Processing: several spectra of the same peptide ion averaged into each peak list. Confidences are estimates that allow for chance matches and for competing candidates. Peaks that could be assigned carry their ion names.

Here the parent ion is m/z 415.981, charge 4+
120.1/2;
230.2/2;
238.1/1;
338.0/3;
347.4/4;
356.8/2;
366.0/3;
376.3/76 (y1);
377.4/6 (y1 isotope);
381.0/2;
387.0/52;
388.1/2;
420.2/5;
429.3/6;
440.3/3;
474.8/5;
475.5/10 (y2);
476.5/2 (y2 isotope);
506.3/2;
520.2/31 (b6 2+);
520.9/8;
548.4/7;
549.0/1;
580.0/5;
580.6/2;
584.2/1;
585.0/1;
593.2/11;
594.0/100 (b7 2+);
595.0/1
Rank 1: [TMT6plex]-LHFHDC[Carbamidomethyl]FVK[TMT6plex] 95%
Molecular formula: C72[13C]8H119N17[15N]2O17S
Theoretical neutral mass: 1659.8961 Da
Explained intensity: 63%
Backbone bonds with an ion: 3 of 8

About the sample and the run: Biological source: Zea mays. These are CID spectra. Low-resolution MS/MS; allow 0.5 m/z on fragment masses.